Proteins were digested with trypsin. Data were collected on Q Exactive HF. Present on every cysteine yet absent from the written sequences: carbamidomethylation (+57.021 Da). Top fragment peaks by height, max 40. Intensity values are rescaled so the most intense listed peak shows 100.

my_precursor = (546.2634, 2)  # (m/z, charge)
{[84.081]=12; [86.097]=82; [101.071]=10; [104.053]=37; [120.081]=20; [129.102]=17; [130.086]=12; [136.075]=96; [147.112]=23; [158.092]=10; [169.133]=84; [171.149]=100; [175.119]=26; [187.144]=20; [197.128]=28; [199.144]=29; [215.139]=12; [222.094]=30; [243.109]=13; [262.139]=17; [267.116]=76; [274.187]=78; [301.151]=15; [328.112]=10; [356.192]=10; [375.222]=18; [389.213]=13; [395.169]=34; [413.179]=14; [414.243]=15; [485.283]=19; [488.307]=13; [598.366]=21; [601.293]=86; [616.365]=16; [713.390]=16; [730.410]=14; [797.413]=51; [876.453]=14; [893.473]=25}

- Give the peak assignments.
  y1+ +R = 175.12, y2+ +V = 274.19, y3+ +D = 389.21, y5+ +PD = 601.29, y5++ = 301.15, y7+ +PV = 797.41, y1-NH3+ = 158.09, a2+ = 267.12, int PDD = 328.11, M immonium = 104.05, Y immonium = 136.08

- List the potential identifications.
  MYPVPDDVR (very strong)
Looks chimeric with: VVYNGALLDK (2+, m/z 546.31): y1+ = 147.11, b2+ = 199.14, y2+ = 262.14, y3+ = 375.22, y4+ = 488.31, y6+ = 616.37, y7+ = 730.41, y8+ = 893.47